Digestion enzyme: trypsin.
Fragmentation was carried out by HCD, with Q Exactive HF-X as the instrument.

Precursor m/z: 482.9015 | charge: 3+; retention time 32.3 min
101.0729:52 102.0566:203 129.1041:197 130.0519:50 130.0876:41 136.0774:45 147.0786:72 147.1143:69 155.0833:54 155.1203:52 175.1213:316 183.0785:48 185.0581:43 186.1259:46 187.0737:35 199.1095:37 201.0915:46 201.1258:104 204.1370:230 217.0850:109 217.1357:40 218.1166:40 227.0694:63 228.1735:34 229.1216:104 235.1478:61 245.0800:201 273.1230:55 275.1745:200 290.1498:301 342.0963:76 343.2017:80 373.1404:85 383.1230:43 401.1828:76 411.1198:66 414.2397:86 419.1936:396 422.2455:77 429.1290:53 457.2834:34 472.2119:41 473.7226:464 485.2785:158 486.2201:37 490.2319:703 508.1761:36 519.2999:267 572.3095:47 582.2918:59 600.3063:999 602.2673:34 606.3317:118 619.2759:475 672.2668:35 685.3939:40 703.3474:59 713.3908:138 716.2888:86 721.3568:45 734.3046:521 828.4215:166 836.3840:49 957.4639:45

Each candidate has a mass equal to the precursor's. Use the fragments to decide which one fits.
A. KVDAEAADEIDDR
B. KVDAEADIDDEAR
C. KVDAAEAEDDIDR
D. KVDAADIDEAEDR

Pick D, KVDAADIDEAEDR. b and y ions matched to peaks: 5 for A, 6 for B, 6 for C and 14 for D.

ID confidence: confident, 99%
Labelled peaks:
| m/z | ion |
|---|---|
| 102.0566 | imm E |
| 175.1213 | y1 |
| 183.0785 | EA-18 internal |
| 187.0737 | DA internal |
| 199.1095 | b4-17^2+ |
| 201.0915 | EA internal |
| 201.1258 | DI-28 internal |
| 217.0850 | DE-28 internal |
| 227.0694 | DE-18 internal |
| 228.1735 | b2 |
| 229.1216 | DI internal |
| 245.0800 | DE internal |
| 273.1230 | y2-17 |
| 290.1498 | y2 |
| 343.2017 | b3 |
| 373.1404 | DAAD internal |
| 401.1828 | y3-18 |
| 414.2397 | b4 |
| 419.1936 | y3 |
| 457.2834 | a5 |
| 485.2785 | b5 |
| 490.2319 | y4 |
| 572.3095 | a6 |
| 582.2918 | b6-18 |
| 600.3063 | b6 |
| 619.2759 | y5 |
| 685.3939 | a7 |
| 713.3908 | b7 |
| 716.2888 | y6-18 |
| 734.3046 | y6 |
| 828.4215 | b8 |
| 957.4639 | b9 |